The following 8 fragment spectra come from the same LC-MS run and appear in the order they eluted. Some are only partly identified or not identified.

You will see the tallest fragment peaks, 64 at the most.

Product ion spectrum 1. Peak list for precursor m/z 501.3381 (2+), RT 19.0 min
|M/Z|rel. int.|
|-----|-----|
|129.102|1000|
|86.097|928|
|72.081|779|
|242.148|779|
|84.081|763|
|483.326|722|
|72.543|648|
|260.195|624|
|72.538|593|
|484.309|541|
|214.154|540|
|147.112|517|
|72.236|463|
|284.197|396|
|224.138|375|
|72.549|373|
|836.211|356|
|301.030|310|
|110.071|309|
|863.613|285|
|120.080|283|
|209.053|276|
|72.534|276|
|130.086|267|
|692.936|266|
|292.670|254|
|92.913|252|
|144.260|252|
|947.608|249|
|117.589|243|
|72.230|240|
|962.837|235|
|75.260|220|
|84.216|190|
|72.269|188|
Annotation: none made
Best match: unknown
Observed mass: 1000.662 Da

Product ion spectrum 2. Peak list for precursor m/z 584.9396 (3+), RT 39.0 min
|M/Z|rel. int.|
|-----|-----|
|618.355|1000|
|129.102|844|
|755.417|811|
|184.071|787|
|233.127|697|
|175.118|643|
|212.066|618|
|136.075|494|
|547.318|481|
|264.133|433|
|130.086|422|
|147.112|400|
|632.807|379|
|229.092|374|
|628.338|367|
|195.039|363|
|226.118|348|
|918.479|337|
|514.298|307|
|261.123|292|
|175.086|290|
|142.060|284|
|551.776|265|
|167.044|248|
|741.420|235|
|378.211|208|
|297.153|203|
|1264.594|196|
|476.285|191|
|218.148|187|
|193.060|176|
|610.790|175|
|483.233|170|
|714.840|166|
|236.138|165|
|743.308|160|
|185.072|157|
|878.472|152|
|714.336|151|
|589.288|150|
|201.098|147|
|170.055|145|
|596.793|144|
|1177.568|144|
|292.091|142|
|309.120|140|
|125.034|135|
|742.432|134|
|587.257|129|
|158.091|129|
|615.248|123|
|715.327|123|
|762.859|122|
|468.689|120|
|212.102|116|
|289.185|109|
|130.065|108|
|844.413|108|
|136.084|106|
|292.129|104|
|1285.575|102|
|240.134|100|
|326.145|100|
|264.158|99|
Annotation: none made
Best match: unidentified
Observed mass: 1751.797 Da

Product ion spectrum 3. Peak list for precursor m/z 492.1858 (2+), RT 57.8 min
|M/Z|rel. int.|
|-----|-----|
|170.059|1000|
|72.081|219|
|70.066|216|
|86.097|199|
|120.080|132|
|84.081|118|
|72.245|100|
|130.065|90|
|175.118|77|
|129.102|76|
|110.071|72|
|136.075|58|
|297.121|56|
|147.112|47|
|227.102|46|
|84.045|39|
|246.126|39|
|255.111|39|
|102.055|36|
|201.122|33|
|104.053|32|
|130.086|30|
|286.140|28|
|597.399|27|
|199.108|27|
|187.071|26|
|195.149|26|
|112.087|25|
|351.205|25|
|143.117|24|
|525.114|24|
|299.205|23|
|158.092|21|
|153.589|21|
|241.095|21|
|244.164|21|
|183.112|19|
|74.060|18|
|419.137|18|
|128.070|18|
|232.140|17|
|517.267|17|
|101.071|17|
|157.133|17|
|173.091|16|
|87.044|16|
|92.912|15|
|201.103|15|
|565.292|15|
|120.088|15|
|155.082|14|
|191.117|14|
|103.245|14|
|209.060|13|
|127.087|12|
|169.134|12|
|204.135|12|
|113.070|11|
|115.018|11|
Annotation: none made
Best match: no reliable match
Observed mass: 982.357 Da

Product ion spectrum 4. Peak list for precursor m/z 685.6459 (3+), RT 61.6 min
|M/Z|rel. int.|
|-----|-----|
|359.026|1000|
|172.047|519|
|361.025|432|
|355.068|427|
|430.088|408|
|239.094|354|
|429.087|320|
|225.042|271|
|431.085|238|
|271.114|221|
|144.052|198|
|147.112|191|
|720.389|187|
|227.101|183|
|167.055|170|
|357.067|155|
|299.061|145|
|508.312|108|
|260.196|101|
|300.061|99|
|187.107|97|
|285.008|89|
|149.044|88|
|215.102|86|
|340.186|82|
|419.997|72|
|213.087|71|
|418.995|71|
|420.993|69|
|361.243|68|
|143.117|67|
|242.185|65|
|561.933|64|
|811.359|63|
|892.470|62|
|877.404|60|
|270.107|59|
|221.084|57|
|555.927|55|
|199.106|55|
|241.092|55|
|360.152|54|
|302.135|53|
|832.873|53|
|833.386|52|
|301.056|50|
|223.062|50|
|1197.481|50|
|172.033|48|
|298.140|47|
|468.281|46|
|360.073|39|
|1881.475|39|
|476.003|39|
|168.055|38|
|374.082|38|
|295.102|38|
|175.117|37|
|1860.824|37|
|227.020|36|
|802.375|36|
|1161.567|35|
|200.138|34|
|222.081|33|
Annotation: none made
Best match: unassigned
Observed mass: 2053.916 Da

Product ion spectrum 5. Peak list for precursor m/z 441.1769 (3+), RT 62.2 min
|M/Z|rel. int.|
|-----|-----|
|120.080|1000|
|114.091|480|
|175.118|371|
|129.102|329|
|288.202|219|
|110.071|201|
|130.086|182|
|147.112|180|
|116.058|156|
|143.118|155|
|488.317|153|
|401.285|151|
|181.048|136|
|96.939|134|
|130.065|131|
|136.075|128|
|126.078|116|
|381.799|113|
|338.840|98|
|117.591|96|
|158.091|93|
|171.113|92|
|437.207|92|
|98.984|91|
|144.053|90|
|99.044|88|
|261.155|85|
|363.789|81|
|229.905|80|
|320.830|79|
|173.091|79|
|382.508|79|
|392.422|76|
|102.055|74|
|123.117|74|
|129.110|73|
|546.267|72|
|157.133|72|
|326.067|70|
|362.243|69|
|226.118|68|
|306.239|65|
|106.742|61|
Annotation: none made
Best match: unknown
Observed mass: 1320.509 Da

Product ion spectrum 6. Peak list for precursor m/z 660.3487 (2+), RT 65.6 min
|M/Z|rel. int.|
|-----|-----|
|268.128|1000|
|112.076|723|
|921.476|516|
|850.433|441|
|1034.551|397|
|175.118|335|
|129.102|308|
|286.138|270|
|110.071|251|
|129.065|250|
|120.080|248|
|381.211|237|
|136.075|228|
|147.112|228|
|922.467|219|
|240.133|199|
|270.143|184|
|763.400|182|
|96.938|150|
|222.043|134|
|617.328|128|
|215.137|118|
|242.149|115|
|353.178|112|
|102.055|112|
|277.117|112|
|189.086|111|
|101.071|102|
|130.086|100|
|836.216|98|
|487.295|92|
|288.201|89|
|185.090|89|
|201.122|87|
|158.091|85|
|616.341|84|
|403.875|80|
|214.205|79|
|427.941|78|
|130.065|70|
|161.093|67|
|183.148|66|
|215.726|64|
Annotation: none made
Best match: no peptide assigned
Observed mass: 1318.683 Da

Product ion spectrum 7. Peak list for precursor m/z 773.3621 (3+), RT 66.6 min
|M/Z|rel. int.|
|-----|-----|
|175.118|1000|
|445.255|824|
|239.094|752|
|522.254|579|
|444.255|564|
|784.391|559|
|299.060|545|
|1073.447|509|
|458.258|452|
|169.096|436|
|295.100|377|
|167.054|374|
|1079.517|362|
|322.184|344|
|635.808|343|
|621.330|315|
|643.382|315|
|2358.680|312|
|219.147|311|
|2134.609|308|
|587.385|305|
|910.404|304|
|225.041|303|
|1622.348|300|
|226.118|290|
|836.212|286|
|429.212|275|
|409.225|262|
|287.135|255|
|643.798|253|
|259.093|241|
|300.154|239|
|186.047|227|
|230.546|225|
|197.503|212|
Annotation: none made
Best match: unidentified
Observed mass: 2317.064 Da

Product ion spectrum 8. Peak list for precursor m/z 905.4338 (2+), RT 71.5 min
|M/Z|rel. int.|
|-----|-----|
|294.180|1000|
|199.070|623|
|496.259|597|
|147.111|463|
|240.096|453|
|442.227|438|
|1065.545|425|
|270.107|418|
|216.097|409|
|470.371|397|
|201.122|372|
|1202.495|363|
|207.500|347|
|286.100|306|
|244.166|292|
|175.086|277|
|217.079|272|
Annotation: 147.111 = y1+, 294.180 = y2+, 496.259 = y4+, 1065.545 = y9+, 270.107 = b3-H2O+, 442.227 = int. EQAI
Best match: ASESLEQQEQAIAMFK 0.85
Formula: C77H124N20O28S | Monoisotopic mass: 1808.8615 Da | Cleavages seen: 4 of 15 | Observed mass: 1808.853 Da

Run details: The material is from Nitrospira moscoviensis. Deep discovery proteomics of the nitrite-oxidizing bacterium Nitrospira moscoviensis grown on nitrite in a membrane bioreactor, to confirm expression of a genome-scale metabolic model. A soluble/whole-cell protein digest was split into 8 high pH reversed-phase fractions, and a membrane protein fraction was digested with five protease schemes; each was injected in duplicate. The sample: run type: fraction series; strain: M-1; genome: NZ_CP011801.1; material: cells; medium: NOB mineral salts medium with nitrite; setting: membrane bioreactor, steady state; extract: soluble protein fraction, high pH reversed-phase fractionated; fraction: high pH fraction 4. The sample was digested using trypsin. The instrument was Q Exactive.